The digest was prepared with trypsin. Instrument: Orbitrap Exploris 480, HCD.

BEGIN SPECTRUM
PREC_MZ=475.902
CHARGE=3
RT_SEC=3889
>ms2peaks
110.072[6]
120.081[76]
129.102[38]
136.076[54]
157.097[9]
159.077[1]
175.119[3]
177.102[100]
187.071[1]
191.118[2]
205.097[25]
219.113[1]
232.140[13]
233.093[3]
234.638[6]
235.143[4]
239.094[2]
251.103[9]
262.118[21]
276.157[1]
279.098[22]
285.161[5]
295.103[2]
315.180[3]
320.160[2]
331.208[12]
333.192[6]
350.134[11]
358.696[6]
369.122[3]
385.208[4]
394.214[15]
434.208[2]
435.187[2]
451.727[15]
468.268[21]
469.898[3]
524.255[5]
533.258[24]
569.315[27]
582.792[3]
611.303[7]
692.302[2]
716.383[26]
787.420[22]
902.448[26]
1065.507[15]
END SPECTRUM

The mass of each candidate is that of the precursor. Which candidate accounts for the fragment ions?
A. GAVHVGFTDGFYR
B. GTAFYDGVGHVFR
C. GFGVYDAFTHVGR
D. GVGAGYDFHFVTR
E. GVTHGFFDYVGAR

Best fit: C
Compare the matched b and y ions: 2 for A, 2 for B, 20 for C, 3 for D and 2 for E.

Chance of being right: 99%
Fragment annotation:
110.072,immonium H
120.081,immonium F
129.102,int. GV-CO
136.076,immonium Y
157.097,int. GV
159.077,int. DA-CO
175.119,y1
177.102,a2
187.071,int. DA
191.118,int. AF-CO
205.097,b2
219.113,int. AF
232.140,y2
234.638,y4++
251.103,int. YD-CO
262.118,b3
276.157,y5-H2O++
279.098,int. YD
285.161,y5++
320.160,int. GVY
331.208,y3
350.134,int. YDA
358.696,y6++
385.208,y7-H2O++
394.214,y7++
435.187,int. GVYD
451.727,y8++
468.268,y4
469.898,prec-H2O+++
524.255,b5
533.258,y9++
569.315,y5
582.792,y10++
611.303,y11++
692.302,b7-H2O
716.383,y6
787.420,y7
902.448,y8
1065.507,y9